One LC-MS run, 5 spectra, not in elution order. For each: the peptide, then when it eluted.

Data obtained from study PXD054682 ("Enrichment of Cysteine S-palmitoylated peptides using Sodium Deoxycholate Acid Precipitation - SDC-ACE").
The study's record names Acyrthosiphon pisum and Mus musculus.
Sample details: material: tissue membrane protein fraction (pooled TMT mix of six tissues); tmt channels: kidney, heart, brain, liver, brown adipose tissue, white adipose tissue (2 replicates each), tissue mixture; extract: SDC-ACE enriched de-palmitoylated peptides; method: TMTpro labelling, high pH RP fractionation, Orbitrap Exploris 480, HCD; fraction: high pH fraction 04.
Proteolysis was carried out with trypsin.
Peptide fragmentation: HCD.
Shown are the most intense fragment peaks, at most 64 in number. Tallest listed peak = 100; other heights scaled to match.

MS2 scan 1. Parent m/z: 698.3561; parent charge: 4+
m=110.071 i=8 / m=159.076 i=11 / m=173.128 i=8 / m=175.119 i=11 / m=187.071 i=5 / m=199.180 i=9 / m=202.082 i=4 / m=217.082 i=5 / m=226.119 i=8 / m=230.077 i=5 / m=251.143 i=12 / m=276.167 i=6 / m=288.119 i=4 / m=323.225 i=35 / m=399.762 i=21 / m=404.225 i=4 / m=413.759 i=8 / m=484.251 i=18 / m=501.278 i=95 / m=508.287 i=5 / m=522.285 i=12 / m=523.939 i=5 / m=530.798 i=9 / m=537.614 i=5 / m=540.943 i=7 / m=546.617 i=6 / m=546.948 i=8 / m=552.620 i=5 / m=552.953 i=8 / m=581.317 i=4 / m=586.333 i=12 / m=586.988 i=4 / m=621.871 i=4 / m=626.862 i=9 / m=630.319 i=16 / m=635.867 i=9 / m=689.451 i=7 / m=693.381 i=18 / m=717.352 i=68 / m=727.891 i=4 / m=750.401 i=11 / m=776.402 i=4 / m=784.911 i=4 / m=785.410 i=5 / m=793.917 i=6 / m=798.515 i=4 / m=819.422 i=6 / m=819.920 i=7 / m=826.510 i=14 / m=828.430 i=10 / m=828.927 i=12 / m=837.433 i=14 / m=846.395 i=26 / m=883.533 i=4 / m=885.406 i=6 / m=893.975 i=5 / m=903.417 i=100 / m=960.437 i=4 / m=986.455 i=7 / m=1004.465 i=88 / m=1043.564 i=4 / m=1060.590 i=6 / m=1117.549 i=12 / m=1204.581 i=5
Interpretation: IISAHGC[Carbamidomethyl]K[TMTpro]VDNSSLTGESEPQTR
Probability correct: 0.99
Other candidates: n/a
Annotation: 110.071 -> imm. H; 159.076 -> internal SA; 175.119 -> y1; 187.071 -> internal GE; 199.180 -> a2; 202.082 -> internal NS; 217.082 -> internal ES; 226.119 -> internal PQ; 230.077 -> internal DN; 251.143 -> y4++; 276.167 -> y2; 288.119 -> internal TGE; 404.225 -> y3; 484.251 -> y4-NH3; 501.278 -> y4; 586.333 -> b8++; 626.862 -> b9-H2O++; 630.319 -> y5; 635.867 -> b9++; 693.381 -> b10++; 717.352 -> y6; 750.401 -> b11++; 784.911 -> b12-H2O++; 785.410 -> b12-NH3++; 793.917 -> b12++; 828.430 -> b13-H2O++; 828.927 -> b13-NH3++; 837.433 -> b13++; 846.395 -> y7; 885.406 -> y8-H2O; 893.975 -> b14++; 903.417 -> y8; 986.455 -> y9-H2O; 1004.465 -> y9; 1117.549 -> y10; 1204.581 -> y11
tR = 39.5 min

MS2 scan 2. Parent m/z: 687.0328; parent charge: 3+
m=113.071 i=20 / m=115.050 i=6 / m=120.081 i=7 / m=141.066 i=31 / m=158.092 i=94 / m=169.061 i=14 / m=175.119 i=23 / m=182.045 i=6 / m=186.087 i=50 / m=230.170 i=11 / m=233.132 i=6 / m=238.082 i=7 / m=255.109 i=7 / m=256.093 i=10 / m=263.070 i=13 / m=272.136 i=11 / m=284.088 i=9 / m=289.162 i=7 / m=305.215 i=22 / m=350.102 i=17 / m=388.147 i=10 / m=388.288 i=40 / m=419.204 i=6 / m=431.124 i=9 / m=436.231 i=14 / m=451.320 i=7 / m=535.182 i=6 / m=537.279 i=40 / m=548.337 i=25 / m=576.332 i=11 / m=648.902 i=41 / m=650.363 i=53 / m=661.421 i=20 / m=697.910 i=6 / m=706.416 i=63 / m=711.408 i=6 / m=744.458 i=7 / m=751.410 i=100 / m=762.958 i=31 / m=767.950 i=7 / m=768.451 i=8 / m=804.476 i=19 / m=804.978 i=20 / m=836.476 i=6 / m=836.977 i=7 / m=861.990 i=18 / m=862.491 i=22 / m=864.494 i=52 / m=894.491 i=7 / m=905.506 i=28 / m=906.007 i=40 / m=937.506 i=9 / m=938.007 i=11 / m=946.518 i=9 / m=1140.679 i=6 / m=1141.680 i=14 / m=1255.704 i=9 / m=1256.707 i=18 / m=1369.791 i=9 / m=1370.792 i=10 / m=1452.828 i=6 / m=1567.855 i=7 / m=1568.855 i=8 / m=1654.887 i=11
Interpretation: NASDM[Oxidation]IDK[TMTpro]LTLTFNR
Probability correct: 0.99
Other candidates: n/a
Annotation: 120.081 -> imm. F; 158.092 -> a2; 169.061 -> b2-NH3; 175.119 -> y1; 186.087 -> b2; 255.109 -> b3-H2O; 256.093 -> b3-NH3; 263.070 -> internal DM[Oxidation]; 272.136 -> y2-NH3; 289.162 -> y2; 305.215 -> tag ion; 350.102 -> internal SDM[Oxidation]; 388.147 -> b4; 419.204 -> y3-NH3; 436.231 -> y3; 535.182 -> b5; 537.279 -> y4; 548.337 -> internal DK[TMTpro]; 648.902 -> y8++; 650.363 -> y5; 661.421 -> internal IDK[TMTpro]; 706.416 -> y9++; 751.410 -> y6; 762.958 -> y10++; 804.476 -> y11-CH4SO++; 804.978 -> y11-CH4SO++ isotope; 836.476 -> y11++; 836.977 -> y11++ isotope; 864.494 -> y7; 905.506 -> y13-CH4SO++; 906.007 -> y13-CH4SO++ isotope; 937.506 -> y13++; 938.007 -> y13++ isotope
tR = 73.3 min

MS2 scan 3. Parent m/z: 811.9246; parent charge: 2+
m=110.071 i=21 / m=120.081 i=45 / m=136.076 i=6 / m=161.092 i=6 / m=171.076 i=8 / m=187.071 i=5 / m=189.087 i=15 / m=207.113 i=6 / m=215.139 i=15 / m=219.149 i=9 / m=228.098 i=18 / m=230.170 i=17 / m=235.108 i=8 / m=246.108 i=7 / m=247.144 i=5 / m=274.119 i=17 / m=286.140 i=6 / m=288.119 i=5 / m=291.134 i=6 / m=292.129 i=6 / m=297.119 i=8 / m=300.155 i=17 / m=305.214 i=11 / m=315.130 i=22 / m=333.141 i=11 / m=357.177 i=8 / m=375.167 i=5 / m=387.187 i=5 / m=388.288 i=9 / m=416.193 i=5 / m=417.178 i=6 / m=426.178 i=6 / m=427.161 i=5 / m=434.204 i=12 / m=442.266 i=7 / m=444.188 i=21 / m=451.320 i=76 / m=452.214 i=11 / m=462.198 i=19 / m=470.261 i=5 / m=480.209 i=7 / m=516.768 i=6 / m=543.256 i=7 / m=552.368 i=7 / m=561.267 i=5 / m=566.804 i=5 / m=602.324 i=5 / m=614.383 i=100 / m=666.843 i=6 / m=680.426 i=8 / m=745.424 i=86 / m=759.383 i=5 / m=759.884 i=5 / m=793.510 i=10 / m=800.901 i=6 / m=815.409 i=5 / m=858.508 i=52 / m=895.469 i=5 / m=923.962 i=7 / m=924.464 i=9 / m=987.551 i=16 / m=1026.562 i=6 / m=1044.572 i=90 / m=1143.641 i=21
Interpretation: STGSFVGELMYK[TMTpro]
Probability correct: 0.99
Other candidates: n/a
Annotation: 120.081 -> imm. F; 136.076 -> imm. Y; 161.092 -> a2; 171.076 -> b2-H2O; 187.071 -> internal GE; 189.087 -> b2; 207.113 -> internal SF-CO; 219.149 -> internal FV-CO; 228.098 -> b3-H2O; 235.108 -> internal SF; 246.108 -> b3; 247.144 -> internal FV; 274.119 -> internal GSF-H2O; 286.140 -> internal VGE; 292.129 -> internal GSF; 300.155 -> internal GEL; 305.214 -> tag ion; 315.130 -> b4-H2O; 333.141 -> b4; 451.320 -> y1; 452.214 -> a5; 462.198 -> b5-H2O; 480.209 -> b5; 561.267 -> b6-H2O; 614.383 -> y2; 745.424 -> y3; 858.508 -> y4; 987.551 -> y5; 1026.562 -> y6-H2O; 1044.572 -> y6; 1143.641 -> y7
tR = 78.6 min

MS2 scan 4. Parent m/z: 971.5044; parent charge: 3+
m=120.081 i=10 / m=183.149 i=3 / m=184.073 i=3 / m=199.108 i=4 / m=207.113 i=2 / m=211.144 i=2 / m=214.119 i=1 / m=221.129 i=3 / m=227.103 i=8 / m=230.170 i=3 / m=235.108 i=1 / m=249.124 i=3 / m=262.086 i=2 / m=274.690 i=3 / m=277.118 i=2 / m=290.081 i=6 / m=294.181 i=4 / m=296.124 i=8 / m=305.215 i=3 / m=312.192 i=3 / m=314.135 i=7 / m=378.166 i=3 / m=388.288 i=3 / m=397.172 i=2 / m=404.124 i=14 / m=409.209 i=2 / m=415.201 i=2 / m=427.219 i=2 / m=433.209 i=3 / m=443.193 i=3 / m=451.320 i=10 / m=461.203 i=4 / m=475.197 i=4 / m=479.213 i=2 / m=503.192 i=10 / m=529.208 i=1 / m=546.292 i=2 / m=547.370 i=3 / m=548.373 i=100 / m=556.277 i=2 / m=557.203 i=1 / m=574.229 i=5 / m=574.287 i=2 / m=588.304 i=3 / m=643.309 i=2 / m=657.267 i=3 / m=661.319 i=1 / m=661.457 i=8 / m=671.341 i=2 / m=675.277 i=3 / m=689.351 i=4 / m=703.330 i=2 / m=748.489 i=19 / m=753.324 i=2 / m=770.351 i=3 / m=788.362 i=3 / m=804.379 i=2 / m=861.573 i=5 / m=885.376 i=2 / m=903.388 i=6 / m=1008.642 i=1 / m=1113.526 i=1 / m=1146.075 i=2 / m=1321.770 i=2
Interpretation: C[Carbamidomethyl]ENVATLDPITFETPESFISLPK[TMTpro]
Probability correct: 0.99
Other candidates: n/a
Annotation: 120.081 -> imm. F; 183.149 -> internal PI-CO; 199.108 -> internal TP; 207.113 -> internal SF-CO; 211.144 -> internal PI; 214.119 -> internal NV; 221.129 -> internal TF-CO; 227.103 -> internal PE; 235.108 -> internal SF; 249.124 -> internal TF; 262.086 -> a2; 274.690 -> y2++; 277.118 -> internal FE; 290.081 -> b2; 294.181 -> internal PIT-H2O; 296.124 -> internal PES-H2O; 305.215 -> tag ion; 312.192 -> internal PIT; 314.135 -> internal PES; 378.166 -> internal TFE; 404.124 -> b3; 427.219 -> internal TLDP; 451.320 -> y1; 461.203 -> internal PESF; 475.197 -> a4; 479.213 -> internal TFET; 503.192 -> b4; 548.373 -> y2; 557.203 -> b5-NH3; 574.229 -> b5; 574.287 -> internal PESFI; 588.304 -> internal PITFE; 657.267 -> b6-H2O; 661.319 -> internal PESFIS; 661.457 -> y3; 675.277 -> b6; 689.351 -> internal PITFET; 748.489 -> y4; 770.351 -> b7-H2O; 788.362 -> b7; 861.573 -> y5; 885.376 -> b8-H2O; 903.388 -> b8; 1008.642 -> y6; 1113.526 -> b10; 1321.770 -> y9
tR = 91.1 min

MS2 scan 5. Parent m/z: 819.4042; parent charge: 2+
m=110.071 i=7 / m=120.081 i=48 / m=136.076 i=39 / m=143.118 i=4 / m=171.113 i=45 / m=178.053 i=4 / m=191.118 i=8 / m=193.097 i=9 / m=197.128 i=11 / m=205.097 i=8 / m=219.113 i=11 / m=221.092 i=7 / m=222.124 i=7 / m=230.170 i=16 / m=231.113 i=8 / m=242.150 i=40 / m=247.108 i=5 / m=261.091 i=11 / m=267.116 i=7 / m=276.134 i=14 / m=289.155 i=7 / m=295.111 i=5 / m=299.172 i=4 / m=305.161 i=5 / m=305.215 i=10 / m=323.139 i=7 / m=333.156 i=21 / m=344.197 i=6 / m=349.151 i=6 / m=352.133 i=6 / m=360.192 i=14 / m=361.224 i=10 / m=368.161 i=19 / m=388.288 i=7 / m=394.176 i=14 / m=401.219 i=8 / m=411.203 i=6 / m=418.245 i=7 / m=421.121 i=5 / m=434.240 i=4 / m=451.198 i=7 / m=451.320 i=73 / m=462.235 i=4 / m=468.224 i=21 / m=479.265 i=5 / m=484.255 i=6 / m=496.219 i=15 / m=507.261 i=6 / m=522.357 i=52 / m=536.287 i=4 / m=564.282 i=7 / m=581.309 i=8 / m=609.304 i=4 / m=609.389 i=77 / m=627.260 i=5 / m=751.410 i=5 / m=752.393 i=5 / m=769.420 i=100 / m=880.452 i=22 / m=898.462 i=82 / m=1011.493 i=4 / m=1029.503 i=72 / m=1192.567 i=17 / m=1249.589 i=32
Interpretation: IGAFGYMEC[Carbamidomethyl]SAK[TMTpro]
Probability correct: 0.99
Other candidates: n/a
Annotation: 120.081 -> imm. F; 136.076 -> imm. Y; 143.118 -> a2; 171.113 -> b2; 191.118 -> internal AF-CO; 193.097 -> internal GY-CO; 205.097 -> internal FG; 219.113 -> internal AF; 221.092 -> internal GY; 242.150 -> b3; 261.091 -> internal ME; 267.116 -> internal YM-CO; 276.134 -> internal GAF; 295.111 -> internal YM; 305.215 -> tag ion; 333.156 -> internal GAFG; 352.133 -> internal GYM; 368.161 -> internal FGY; 421.121 -> internal MEC[Carbamidomethyl]; 451.320 -> y1; 522.357 -> y2; 581.309 -> a6; 609.304 -> b6; 609.389 -> y3; 751.410 -> y4-H2O; 752.393 -> y4-NH3; 769.420 -> y4; 880.452 -> y5-H2O; 898.462 -> y5; 1011.493 -> y6-H2O; 1029.503 -> y6; 1192.567 -> y7; 1249.589 -> y8
tR = 66.3 min